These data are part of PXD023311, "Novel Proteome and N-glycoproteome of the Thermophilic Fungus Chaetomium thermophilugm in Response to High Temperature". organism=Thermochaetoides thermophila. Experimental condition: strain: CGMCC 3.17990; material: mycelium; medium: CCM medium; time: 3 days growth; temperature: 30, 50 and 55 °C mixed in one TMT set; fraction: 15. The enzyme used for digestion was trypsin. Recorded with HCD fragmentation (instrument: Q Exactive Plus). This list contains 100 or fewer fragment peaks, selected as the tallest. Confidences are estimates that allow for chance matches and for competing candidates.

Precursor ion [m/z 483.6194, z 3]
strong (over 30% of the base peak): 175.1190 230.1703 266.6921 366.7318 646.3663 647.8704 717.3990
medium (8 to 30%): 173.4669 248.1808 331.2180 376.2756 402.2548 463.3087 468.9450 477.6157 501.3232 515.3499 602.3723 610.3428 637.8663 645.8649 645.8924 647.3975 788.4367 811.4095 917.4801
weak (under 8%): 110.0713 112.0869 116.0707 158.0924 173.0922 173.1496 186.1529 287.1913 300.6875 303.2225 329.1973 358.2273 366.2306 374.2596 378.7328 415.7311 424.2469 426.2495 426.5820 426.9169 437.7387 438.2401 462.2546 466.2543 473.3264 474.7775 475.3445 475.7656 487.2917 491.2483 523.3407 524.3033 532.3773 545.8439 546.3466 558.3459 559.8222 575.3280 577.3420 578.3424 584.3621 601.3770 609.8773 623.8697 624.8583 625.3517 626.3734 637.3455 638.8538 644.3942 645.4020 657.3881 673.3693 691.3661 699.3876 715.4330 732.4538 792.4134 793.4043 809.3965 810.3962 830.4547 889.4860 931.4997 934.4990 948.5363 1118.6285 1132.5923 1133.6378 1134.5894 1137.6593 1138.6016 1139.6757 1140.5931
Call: (+229.16)-TAVTDAEK(+229.16)R (very high, 99%)
Monoisotopic mass: 1447.8400 Da
Precursor error: -2.5 ppm
Explained intensity: 52%
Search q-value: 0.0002
Protein's organism: Chaetomium thermophilum
Measured neutral mass: 1447.836 Da
Explained peaks: 112.0869 = Imm-R-NH3 | 158.0924 = y1-NH3 | 175.1190 = y1 | 230.1703 = intact tag | 266.6921 = y2++ | 303.2225 = a1 | 331.2180 = b1 | 366.7318 = y4++ | 374.2596 = a2 | 402.2548 = b2 | 415.7311 = y5-NH3++ | 424.2469 = y5++ | 466.2543 = y6-NH3++ | 473.3264 = a3 | 477.6157 = parent-H2O+++ | 501.3232 = b3 | 515.3499 = y2-NH3 | 524.3033 = y7++ | 532.3773 = y2 | 558.3459 = internal AEK(+229.16) | 559.8222 = y8++ | 584.3621 = b4-H2O | 602.3723 = b4 | 637.8663 = b8++ | 644.3942 = y3-NH3 | 673.3693 = internal DAEK(+229.16) | 699.3876 = b5-H2O | 715.4330 = y4-NH3 | 717.3990 = b5 | 732.4538 = y4 | 788.4367 = b6 | 830.4547 = y5-NH3 | 889.4860 = a7 | 917.4801 = b7 | 931.4997 = y6-NH3 | 948.5363 = y6 | 1118.6285 = y8